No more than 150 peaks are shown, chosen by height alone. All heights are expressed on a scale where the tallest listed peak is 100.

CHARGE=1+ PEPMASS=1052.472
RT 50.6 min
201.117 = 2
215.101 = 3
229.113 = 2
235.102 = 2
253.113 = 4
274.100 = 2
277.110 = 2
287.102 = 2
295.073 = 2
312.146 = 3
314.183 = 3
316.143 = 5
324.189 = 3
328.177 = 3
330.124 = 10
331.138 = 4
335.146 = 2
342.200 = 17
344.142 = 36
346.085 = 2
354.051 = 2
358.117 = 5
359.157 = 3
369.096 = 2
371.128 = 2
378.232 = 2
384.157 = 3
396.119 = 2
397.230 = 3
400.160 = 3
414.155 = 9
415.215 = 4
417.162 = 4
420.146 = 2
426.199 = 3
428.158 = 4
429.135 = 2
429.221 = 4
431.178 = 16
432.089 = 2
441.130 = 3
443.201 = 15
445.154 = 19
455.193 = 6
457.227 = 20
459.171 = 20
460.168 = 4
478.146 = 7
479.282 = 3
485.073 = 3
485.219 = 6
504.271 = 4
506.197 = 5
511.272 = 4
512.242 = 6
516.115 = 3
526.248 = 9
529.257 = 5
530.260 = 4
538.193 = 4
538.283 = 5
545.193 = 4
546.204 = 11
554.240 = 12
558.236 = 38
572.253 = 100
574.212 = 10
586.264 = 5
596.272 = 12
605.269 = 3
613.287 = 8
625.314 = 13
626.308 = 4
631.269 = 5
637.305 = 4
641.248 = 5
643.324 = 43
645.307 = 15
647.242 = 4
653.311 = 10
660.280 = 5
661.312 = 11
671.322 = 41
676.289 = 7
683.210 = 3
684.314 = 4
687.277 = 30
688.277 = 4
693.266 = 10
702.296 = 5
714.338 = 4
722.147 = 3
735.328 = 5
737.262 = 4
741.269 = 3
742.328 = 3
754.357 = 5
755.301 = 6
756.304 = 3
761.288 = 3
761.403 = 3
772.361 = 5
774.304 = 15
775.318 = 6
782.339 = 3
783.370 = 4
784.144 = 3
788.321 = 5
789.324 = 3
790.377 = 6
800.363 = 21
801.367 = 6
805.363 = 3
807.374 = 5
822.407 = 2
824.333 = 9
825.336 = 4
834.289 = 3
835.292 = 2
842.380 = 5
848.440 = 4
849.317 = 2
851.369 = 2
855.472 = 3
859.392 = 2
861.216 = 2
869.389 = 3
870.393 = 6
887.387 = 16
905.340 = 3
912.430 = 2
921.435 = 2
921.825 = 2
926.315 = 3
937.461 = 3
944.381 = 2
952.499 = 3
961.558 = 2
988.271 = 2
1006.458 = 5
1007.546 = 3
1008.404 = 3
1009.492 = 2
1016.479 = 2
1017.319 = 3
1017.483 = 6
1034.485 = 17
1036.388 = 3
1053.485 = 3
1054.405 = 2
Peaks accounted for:
m/z 342.20: b3 +DII
m/z 457.23: b4 +D
m/z 572.25: b5 +D
m/z 671.32: b6 +V
m/z 800.36: b7 +E
m/z 887.39: b8 +S
m/z 235.10: y2-18
m/z 693.27: y6-18
m/z 554.24: b5-18
m/z 653.31: b6-18
m/z 869.39: b8-18
m/z 643.32: a6
m/z 772.36: a7
m/z 859.39: a8
m/z 316.14: internal VES
m/z 330.12: internal DDV
m/z 344.14: internal IDD
m/z 431.18: internal DVES
m/z 459.17: internal DDVE
m/z 460.17: internal DDVE isotope
m/z 801.37: b7 isotope
Interpretation: DIIDDVESF
Conf.: almost certain, 99%
Formula: C46H69N9O19; Calculated mass: 1051.4710 Da; Cleavages seen: 6 of 8; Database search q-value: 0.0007; Precursor neutral mass: 1051.465 Da

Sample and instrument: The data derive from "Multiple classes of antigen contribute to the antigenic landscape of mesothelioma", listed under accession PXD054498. The sample under study is from Homo sapiens. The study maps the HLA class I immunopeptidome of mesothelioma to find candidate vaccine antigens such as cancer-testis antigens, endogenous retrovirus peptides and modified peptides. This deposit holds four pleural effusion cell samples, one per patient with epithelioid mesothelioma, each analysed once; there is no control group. Conditions of this sample: material: pleural effusion cells; clinical group: epithelioid malignant pleural mesothelioma; extract: HLA class I peptides (W6/32 immunoprecipitation). Enzyme: none (no digestion step). Run on Bruker Daltonics timsTOF series.